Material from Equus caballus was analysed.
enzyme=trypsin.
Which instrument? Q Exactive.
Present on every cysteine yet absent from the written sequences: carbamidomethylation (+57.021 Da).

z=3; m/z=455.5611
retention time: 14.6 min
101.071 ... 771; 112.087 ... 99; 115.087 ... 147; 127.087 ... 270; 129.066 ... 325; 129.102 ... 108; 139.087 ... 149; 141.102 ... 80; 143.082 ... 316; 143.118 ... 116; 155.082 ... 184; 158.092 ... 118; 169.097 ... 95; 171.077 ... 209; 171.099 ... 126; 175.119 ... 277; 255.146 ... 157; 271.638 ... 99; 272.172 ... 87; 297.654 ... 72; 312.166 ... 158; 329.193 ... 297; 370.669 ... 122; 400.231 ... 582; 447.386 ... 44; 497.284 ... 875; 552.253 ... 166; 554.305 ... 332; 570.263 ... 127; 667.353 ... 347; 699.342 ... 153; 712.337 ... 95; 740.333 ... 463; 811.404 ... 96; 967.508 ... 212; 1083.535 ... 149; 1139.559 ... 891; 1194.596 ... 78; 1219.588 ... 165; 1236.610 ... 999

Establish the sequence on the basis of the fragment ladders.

The precursor ion at m/z 455.5611 carries charge 3+, so its neutral mass is 1363.661 Da.

y ions read from the C-terminal end; the starting point is water plus a proton (19.018):
y1 175.119: +156.101 = R
y2 272.172: +97.053 = P
y3 329.193: +57.021 = G
y4 400.231: +71.038 = A
y5 497.284: +97.053 = P
y6 554.305: +57.021 = G
y7 667.353: +113.048 = P(+15.99)
y9 811.404: +144.051 = a gap that could be G + S
y10 967.508: +156.104 = R
y12 1139.559: +172.051 = a gap that could be D + G
y13 1236.610: +97.051 = P
Gap from the last y ion to MH+: 128.06 = a gap that could be Q, or A + G

Result: {128.06}P{172.051}R{144.051}P[+15.9949]GPAGPR, incomplete where a mass is shown.

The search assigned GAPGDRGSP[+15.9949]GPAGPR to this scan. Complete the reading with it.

128.06 = GA (calculated 128.059)
172.051 = GD (calculated 172.048)
144.051 = GS (calculated 144.053)
Peptide mass: 1363.659 Da (calculated).

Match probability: 90%
Matched peaks:
- 101.071: a2
- 112.087: imm. R-NH3
- 127.087: PG-CO internal
- 129.066: b2
- 141.102: AP-CO internal
- 143.082: P[+15.9949]G-CO internal
- 155.082: PG internal
- 158.092: y1-NH3
- 169.097: AP internal
- 171.077: P[+15.9949]G internal
- 175.119: y1
- 255.146: y2-NH3
- 272.172: y2
- 312.166: y3-NH3
- 329.193: y3
- 400.231: y4
- 497.284: y5
- 554.305: y6
- 570.263: PGDRGS internal
- 667.353: y7
- 811.404: y9
- 967.508: y10
- 1139.559: y12
- 1219.588: y13-NH3
- 1236.610: y13